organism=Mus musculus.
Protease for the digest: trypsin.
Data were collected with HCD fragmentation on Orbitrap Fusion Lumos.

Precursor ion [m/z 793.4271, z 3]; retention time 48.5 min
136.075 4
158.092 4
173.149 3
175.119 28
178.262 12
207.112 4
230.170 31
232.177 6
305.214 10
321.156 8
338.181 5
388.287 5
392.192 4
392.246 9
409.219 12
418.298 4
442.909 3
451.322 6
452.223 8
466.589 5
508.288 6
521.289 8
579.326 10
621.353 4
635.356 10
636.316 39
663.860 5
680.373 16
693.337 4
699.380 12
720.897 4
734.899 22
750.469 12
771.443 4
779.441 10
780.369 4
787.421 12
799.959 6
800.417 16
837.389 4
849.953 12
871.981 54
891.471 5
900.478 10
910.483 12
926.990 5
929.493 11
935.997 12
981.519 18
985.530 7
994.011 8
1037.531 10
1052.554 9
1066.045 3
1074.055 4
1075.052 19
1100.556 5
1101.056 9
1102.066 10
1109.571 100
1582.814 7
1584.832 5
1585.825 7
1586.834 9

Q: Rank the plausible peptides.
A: (tmtpro)-SEDGSGK(tmtpro)GAAMVTAVAYR
Confidence: firm

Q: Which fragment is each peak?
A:
m/z 175.119: y_1
m/z 338.181: y_2
m/z 409.219: y_3
m/z 508.288: y_4
m/z 579.326: y_5
m/z 680.373: y_6
m/z 779.441: y_7
m/z 910.483: y_8
m/z 981.519: y_9
m/z 1052.554: y_10
m/z 1109.571: y_11
m/z 771.443: y_12(2+)
m/z 799.959: y_13(2+)
m/z 871.981: y_15(2+)
m/z 929.493: y_16(2+)
m/z 994.011: y_17(2+)
m/z 392.246: b_1
m/z 521.289: b_2
m/z 636.316: b_3
m/z 693.337: b_4
m/z 780.369: b_5
m/z 837.389: b_6
m/z 635.356: b_7(2+)
m/z 663.860: b_8(2+)
m/z 699.380: b_9(2+)
m/z 734.899: b_10(2+)
m/z 800.417: b_11(2+)
m/z 849.953: b_12(2+)
m/z 900.478: b_13(2+)
m/z 935.997: b_14(2+)
m/z 985.530: b_15(2+)
m/z 158.092: y_1-NH3
m/z 321.156: y_2-NH3
m/z 392.192: y_3-NH3
m/z 1582.814: b_11-NH3
m/z 891.471: b_13-H2O(2+)
m/z 926.990: b_14-H2O(2+)
m/z 787.421: precursor-H2O(3+)
m/z 136.075: immonium Y
m/z 305.214: intact tag

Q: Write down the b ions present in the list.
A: b1, b2, b3, b4, b5, b6, b7, b8, b9, b10, b11, b12, b13, b14 and b15.